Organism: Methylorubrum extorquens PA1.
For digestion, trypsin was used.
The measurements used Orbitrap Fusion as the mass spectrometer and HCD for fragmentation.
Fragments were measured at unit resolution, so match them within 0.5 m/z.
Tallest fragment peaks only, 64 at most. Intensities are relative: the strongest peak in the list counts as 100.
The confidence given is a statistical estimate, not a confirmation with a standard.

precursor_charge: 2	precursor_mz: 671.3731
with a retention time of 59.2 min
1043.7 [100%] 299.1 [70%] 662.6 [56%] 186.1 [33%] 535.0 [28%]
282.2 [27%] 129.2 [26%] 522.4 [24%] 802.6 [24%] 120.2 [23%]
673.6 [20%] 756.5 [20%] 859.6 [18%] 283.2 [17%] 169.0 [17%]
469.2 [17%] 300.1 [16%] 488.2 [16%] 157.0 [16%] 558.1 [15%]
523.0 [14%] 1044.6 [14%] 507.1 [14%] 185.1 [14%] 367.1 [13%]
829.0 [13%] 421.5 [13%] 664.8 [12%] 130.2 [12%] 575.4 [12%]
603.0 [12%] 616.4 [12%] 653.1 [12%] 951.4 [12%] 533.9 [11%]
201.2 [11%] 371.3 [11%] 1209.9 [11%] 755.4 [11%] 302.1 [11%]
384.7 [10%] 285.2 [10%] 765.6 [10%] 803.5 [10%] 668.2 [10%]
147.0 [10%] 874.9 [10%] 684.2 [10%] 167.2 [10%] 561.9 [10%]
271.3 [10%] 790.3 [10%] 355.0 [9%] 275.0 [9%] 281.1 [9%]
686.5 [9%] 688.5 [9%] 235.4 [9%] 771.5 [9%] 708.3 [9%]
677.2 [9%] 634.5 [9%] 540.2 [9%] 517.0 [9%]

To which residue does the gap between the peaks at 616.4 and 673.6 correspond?
The peaks are 57.2 apart, matching glycine (G) with residue mass 57.0.

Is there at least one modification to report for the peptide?
No.

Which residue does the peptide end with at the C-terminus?
That is lysine (K).

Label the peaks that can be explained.
147.0 y1; 616.4 y5; 673.6 y6; 859.6 y8; 1043.7 y10; 522.4 y10(2+); 186.1 b2; 299.1 b3; 129.2 y1-H2O; 169.0 b2-NH3; 281.1 b3-H2O; 282.2 b3-NH3; 951.4 b10-H2O; 271.3 a3; 662.6 parent-H2O(2+); 1044.6 y10 13C

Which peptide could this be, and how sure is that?
  QGLPSSVGENLLK: 99%

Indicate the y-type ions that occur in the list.
y1, y5, y6, y8 and y10.